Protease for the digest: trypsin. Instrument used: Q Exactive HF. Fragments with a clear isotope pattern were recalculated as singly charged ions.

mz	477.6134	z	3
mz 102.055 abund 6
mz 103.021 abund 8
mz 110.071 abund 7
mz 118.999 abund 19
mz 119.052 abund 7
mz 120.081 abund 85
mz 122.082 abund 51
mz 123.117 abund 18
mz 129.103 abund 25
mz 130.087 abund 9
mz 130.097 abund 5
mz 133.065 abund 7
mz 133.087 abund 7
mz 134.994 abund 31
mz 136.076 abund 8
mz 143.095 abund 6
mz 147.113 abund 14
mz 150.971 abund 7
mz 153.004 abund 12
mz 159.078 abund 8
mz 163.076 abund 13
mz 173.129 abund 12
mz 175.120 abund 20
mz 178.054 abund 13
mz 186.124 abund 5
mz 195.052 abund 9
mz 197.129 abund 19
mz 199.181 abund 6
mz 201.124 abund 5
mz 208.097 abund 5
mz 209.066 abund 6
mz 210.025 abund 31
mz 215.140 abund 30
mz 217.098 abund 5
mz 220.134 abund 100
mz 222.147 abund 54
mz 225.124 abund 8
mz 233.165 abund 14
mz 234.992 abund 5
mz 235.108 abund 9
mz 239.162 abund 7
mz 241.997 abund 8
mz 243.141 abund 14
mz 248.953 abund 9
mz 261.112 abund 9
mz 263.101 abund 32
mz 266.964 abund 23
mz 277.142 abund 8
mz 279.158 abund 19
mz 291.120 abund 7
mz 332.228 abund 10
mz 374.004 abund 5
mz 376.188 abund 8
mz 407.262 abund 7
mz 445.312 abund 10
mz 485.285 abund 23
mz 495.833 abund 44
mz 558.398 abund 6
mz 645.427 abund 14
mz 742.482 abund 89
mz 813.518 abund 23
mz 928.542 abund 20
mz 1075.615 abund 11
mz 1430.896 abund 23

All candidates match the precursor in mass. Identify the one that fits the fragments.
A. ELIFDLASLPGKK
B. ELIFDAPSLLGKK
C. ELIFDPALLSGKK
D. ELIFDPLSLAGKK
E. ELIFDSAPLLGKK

Choose B, ELIFDAPSLLGKK.

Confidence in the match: high
Annotation:
- y1, 147.113
- y3, 332.228
- y4, 445.312
- y5, 558.398
- y6, 645.427
- y7, 742.482
- y8, 813.518
- y8^2, 407.262
- y9, 928.542
- y10, 1075.615
- y1-H2O, 129.103
- y1-NH3, 130.087
- b2-H2O, 225.124
- a1, 102.055
- a2, 215.140
- internal IFD, 376.188
- immonium F, 120.081